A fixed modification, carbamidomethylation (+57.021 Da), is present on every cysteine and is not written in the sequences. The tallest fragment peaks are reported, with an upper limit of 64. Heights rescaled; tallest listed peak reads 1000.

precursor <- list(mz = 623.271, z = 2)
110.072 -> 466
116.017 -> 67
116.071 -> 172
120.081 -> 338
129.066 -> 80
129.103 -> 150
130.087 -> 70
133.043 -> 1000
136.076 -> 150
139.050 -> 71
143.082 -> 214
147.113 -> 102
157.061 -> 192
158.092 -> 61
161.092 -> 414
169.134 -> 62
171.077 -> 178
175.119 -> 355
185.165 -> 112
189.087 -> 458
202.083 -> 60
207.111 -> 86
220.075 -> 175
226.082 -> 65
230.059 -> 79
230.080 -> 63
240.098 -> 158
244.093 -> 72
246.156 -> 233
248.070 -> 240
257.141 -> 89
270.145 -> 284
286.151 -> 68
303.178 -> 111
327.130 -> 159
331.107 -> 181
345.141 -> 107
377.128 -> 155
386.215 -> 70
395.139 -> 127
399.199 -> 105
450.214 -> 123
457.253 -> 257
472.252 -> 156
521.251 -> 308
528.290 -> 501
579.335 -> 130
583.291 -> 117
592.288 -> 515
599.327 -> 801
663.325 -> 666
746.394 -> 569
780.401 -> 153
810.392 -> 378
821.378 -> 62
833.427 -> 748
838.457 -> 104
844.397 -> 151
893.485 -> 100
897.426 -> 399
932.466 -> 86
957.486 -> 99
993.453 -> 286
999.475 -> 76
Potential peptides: {"TSCSFAAAM(ox)QR": "near certain, 99%"}
Formula: C49H80N16O18S2; Calculated mass: 1244.5278 Da; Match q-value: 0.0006; Measured neutral mass: 1244.527 Da; Order not shown by the fragments: T1-S2
Peaks accounted for: 120.081 (Imm-F) | 133.043 (Imm-C(cam)) | 158.092 (y1-NH3+) | 161.092 (a2+) | 171.077 (b2-H2O+) | 175.119 (y1+) | 189.087 (b2+) | 286.151 (y2-NH3+) | 303.178 (y2+) | 331.107 (b3-H2O+) | 377.128 (internal CSF-H2O) | 386.215 (y3-CH4SO+) | 395.139 (internal CSF) | 450.214 (y3+) | 457.253 (y4-CH4SO+) | 521.251 (y4+) | 528.290 (y5-CH4SO+) | 592.288 (y5+) | 599.327 (y6-CH4SO+) | 663.325 (y6+) | 746.394 (y7-CH4SO+) | 810.392 (y7+) | 833.427 (y8-CH4SO+) | 897.426 (y8+) | 993.453 (y9-CH4SO+)

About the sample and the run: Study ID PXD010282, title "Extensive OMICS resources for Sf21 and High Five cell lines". Species in the dataset: Spodoptera frugiperda and Trichoplusia ni. Recorded for this sample: strain: Sf21; material: cells; extract: tryptic peptides, high pH reversed-phase prefractionated; method: MaxQuant Andromeda peak list, HCD FTMS. For digestion, trypsin was used. Where isotope peaks gave a fragment's charge, it was converted to its singly charged m/z.